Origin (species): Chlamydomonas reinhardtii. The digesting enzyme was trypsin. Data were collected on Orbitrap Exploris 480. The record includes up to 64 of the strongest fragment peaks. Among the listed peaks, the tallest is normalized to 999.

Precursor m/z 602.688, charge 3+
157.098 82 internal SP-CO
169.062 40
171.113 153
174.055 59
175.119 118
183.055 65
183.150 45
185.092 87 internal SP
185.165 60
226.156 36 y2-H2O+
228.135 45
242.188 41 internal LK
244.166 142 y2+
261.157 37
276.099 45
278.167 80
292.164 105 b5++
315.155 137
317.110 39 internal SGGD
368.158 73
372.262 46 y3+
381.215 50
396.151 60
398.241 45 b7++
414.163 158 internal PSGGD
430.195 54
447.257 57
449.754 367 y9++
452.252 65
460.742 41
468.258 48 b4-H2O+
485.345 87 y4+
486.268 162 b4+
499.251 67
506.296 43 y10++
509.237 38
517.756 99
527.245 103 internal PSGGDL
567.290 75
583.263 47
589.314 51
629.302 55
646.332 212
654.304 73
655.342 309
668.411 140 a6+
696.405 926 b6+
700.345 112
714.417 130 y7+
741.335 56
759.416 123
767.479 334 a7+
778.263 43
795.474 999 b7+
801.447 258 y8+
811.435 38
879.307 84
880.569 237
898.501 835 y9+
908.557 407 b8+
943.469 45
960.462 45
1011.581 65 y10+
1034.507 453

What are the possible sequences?
1) RLESPIVLPSGGDLKPK (confidence 99%)